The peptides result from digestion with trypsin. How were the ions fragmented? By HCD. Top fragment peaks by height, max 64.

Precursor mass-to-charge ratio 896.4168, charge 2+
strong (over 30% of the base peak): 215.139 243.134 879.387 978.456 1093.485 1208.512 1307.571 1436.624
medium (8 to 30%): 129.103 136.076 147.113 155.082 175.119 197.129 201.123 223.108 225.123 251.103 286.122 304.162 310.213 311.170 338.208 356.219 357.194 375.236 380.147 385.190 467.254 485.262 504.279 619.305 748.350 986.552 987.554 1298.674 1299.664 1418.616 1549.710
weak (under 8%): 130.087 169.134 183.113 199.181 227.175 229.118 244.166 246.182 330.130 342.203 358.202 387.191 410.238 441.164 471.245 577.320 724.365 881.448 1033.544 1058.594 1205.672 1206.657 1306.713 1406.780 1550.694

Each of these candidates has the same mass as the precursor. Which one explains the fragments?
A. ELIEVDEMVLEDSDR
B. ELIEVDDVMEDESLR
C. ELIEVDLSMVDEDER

B, i.e. ELIEVDDVMEDESLR.

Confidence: high
Fragment assignments: 175.119: y1 | 183.113: int SL-18 | 199.181: int LI-28 | 201.123: int SL | 215.139: a2 | 225.123: b2-18 | 227.175: int LI | 229.118: int EV | 243.134: b2 | 330.130: int VDD | 338.208: b3-18 | 342.203: int IEV | 356.219: b3 | 375.236: y3 | 467.254: b4-18 | 485.262: b4 | 504.279: y4 | 619.305: y5 | 748.350: y6 | 879.387: y7 | 978.456: y8 | 1093.485: y9 | 1208.512: y10 | 1307.571: y11 | 1418.616: y12-18 | 1436.624: y12 | 1549.710: y13